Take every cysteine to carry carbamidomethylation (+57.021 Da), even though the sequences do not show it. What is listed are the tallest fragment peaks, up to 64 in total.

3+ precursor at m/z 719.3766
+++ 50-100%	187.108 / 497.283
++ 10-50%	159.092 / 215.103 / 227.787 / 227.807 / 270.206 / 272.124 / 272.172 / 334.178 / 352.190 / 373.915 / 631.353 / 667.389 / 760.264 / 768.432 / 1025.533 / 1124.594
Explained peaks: 159.09 imm(W); 187.11 a(2); 215.10 b(2); 272.12 b(3); 272.17 y(2); 334.18 int(FVS); 497.28 y(4); 631.35 b(6); 667.39 y(6); 768.43 y(7); 1025.53 y(9); 1124.59 y(10)
ID: DVGLFVSQWVEQTGLPQPR (confidence 99%)
Mods: none
Elemental formula: C98H150N26O29
Calculated mass: 2155.1062 Da
Precursor mass error: +0.8 ppm
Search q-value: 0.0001
Taxon: Myxococcus xanthus

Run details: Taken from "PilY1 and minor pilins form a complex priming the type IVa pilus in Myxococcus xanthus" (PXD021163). Species sampled: Myxococcus xanthus DK 1622. Recorded for this sample: strain: DK1622 derivative. Cleavage enzyme: trypsin. Instrument = Q Exactive.